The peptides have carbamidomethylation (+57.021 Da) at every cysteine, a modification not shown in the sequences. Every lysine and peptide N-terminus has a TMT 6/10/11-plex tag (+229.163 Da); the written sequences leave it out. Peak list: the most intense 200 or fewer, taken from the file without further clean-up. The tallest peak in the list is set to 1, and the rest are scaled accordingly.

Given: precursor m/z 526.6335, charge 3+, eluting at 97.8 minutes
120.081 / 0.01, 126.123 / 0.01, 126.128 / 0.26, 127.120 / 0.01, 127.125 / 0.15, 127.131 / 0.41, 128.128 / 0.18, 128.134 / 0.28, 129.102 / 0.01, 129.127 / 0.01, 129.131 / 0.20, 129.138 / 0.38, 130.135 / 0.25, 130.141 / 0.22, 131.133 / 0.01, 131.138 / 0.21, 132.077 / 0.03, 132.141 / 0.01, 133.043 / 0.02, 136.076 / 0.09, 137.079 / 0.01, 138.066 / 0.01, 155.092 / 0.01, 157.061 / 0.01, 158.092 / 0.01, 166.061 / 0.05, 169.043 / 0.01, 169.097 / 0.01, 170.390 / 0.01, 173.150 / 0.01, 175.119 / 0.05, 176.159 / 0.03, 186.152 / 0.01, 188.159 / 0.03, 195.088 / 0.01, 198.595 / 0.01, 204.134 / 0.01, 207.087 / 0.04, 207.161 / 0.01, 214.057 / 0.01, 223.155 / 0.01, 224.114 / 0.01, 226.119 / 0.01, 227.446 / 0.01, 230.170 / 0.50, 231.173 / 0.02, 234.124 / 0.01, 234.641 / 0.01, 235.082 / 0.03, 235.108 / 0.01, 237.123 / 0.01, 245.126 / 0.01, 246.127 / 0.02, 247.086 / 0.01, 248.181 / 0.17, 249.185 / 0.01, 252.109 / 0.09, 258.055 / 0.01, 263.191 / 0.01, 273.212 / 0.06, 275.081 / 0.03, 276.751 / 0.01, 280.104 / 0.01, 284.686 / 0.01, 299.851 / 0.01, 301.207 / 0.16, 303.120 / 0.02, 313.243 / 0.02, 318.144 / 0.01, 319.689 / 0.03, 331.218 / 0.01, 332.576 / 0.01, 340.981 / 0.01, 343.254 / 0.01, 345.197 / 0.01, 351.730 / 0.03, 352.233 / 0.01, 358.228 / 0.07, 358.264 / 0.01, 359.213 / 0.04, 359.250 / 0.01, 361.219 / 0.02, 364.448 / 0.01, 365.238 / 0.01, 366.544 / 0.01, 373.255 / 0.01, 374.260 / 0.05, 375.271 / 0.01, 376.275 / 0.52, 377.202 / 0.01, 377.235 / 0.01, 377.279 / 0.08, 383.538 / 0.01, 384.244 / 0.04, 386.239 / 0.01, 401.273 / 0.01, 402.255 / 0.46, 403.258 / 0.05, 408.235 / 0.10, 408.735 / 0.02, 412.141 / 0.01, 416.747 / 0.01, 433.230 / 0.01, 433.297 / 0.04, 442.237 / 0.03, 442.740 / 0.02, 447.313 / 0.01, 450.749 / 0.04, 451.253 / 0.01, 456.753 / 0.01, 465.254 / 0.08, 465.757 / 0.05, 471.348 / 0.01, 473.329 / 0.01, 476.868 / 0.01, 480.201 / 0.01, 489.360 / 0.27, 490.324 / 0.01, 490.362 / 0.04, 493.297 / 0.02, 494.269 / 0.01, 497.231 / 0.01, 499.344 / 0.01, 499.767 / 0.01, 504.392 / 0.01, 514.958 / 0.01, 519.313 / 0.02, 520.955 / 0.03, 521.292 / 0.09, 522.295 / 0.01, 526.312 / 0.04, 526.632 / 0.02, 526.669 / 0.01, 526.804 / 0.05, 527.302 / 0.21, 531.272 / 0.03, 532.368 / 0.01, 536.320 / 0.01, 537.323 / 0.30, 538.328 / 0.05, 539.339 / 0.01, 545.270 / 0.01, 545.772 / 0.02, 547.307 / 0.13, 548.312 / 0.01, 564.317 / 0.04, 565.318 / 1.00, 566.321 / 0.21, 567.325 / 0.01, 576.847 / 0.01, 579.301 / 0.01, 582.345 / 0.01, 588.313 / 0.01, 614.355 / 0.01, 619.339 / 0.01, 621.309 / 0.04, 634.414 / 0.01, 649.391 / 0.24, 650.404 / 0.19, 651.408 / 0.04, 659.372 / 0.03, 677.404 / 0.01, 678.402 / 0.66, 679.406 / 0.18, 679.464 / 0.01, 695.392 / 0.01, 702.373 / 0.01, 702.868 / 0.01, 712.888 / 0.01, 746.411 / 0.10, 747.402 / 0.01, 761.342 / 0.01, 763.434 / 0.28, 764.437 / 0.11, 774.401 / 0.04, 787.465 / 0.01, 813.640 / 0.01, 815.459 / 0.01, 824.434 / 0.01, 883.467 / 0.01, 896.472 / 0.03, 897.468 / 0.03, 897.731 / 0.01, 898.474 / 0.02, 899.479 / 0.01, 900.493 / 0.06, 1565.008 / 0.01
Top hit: ATYIHNCLK, probability 99%
Molecular formula: C65[13C]8H118N16[15N]2O18S
Calculated monoisotopic mass: 1576.8801 Da
Matched intensity: 81%
Bond coverage: 8 of 8
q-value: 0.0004
From protein: Vacuolar protein sorting-associated protein VTA1 homolog (VTA1, Q9NP79)
Measured neutral mass: 1576.879 Da
What each peak is: 376.275 y1 +K; 489.360 y2 +L; 649.391 y3 +C; 763.434 y4 +N; 900.493 y5 +H; 450.749 y5^2; 301.207 b1 +A; 402.255 b2 +T; 565.318 b3 +Y; 678.402 b4 +I; 815.459 b5 +H; 408.235 b5^2; 465.254 b6^2 +N; 545.270 b7^2 +C; 358.264 y1-H2O; 359.250 y1-NH3; 471.348 y2-H2O; 746.411 y4-NH3; 883.467 y5-NH3; 442.237 y5-NH3^2; 384.244 b2-H2O; 547.307 b3-H2O; 273.212 a1; 374.260 a2; 537.323 a3; 650.404 a4; 787.465 a5; 520.955 prec-NH3^3; 526.632 prec^3; 224.114 int. HN-CO; 247.086 int. NC-CO; 252.109 int. HN; 275.081 int. NC; 412.141 int. HNC; 133.043 immonium C(cam); 136.076 immonium Y; 230.170 whole tag; 126.123 reporter ion; 126.128 reporter ion; 127.120 reporter ion; 127.125 reporter ion; 127.131 reporter ion; 128.128 reporter ion; 128.134 reporter ion; 129.127 reporter ion; 129.131 reporter ion; 129.138 reporter ion; 130.135 reporter ion; 130.141 reporter ion; 131.133 reporter ion; 131.138 reporter ion; 132.141 reporter ion+i; 137.079 immonium Y+i; 231.173 whole tag+i; 377.279 y1+i; 403.258 b2+i; 408.735 b5^2+i; 442.740 y5-NH3^2+i; 451.253 y5^2+i; 465.757 b6^2+i; 490.362 y2+i; 538.328 a3+i; 548.312 b3-H2O+i; 566.321 b3+i; 567.325 b3+2i; 651.408 a4+i; 679.406 b4+i; 764.437 y4+i

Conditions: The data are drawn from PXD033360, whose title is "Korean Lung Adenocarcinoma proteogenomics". Taxon: Homo sapiens. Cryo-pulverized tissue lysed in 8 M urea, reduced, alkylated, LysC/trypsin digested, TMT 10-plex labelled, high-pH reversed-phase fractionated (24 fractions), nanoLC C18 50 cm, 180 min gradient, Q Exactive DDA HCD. The digestion used trypsin. MS/MS on Q Exactive, fragmentation by HCD.